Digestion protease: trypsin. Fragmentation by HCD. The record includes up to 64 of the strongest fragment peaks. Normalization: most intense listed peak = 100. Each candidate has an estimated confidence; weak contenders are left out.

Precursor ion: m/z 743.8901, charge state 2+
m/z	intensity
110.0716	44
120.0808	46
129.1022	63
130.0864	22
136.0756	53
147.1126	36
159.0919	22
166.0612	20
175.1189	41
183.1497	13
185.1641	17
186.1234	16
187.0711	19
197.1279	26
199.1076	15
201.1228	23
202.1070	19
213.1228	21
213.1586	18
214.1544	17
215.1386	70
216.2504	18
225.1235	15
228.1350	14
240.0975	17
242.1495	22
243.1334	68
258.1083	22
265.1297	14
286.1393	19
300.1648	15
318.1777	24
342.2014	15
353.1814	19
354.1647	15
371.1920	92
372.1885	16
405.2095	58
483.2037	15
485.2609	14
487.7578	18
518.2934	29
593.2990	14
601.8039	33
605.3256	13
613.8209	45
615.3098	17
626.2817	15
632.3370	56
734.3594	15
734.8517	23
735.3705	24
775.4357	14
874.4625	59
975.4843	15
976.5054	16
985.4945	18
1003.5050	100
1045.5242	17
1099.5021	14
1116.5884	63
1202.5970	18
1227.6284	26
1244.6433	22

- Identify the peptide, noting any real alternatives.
  1. LEQLEELNLSGNK, 99%

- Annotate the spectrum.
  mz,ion
147.1126,y1 +K
318.1777,y3 +GN
405.2095,y4 +S
518.2934,y5 +L
632.3370,y6 +N
874.4625,y8 +EL
1003.5050,y9 +E
1116.5884,y10 +L
1244.6433,y11 +Q
243.1334,b2 +LE
371.1920,b3 +Q
129.1022,y1-H2O
130.0864,y1-NH3
300.1648,y3-H2O
615.3098,y6-NH3
985.4945,y9-H2O
1227.6284,y11-NH3
613.8209,y11-H2O 2+
225.1235,b2-H2O
353.1814,b3-H2O
354.1647,b3-NH3
215.1386,a2
735.3705,precursor-NH3 2+
201.1228,internal LS
214.1544,internal QL-CO
228.1350,internal LN
240.0975,internal EQ-H2O
242.1495,internal QL
258.1083,internal EQ
372.1885,internal NLSG
485.2609,internal LEEL

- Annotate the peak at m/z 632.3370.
  m/z 632.3370 = y6; the last 6 residues (NLSGNK), charge 1+.

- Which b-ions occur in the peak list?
  b2 and b3.

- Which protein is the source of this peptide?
  PH domain leucine-rich repeat-containing protein phosphatase 2 (Phlpp2, Q8BXA7), residues 664 to 676.